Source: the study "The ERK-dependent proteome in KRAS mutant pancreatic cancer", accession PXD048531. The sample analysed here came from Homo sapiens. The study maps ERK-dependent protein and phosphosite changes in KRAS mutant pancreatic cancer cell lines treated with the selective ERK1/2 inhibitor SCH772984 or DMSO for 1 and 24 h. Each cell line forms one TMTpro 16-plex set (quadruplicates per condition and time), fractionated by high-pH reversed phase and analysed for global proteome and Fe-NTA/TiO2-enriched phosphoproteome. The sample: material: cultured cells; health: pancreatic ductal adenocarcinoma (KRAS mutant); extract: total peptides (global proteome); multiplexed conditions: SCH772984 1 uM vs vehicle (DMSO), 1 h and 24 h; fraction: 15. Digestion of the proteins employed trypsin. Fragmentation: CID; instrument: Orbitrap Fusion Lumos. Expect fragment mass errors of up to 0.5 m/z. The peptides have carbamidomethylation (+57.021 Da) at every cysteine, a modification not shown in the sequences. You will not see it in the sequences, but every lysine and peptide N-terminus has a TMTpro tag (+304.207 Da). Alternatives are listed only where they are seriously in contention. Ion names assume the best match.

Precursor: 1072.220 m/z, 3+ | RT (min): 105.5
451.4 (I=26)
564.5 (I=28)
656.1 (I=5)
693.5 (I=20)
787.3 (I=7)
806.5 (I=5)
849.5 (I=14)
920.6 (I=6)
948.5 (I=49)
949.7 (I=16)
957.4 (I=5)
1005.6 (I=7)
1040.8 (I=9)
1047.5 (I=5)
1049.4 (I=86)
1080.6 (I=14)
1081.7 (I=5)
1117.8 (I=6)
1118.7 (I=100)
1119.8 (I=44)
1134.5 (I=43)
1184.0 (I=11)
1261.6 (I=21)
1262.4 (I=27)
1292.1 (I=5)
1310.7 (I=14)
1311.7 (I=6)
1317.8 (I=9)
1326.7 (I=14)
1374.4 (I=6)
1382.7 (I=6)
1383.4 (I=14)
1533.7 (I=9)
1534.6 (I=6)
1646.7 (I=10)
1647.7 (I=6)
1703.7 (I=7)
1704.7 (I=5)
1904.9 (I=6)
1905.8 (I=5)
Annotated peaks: y1+ = 451.4 | y2+ = 564.5 | y3+ = 693.5 | y4+ = 806.5 | y5+ = 920.6 | y6+ = 1080.6 | y8+ = 1310.7 | y8++ = 656.1 | y13++ = 957.4 | y15++ = 1049.4 | y17++ = 1134.5 | y18++ = 1184.0 | b5+ = 849.5 | b6+ = 948.5 | b7+ = 1005.6 | b8+ = 1118.7 | b15+ = 1904.9 | b20++ = 1261.6 | b22++ = 1382.7 | y15-NH3++ = 1040.8 | b6+ M+1 = 949.7 | y6+ M+1 = 1081.7 | b8+ M+1 = 1119.8 | y8+ M+1 = 1311.7 | b15+ M+1 = 1905.8
Rank 1: TENSLVGLPSCVDEVTECNLELK - 0.99
PTMs: only the fixed ones
Calculated mass: 3213.6394 Da
Matched intensity: 80%
Backbone bonds with an ion: 12 of 22
Taxon: Homo sapiens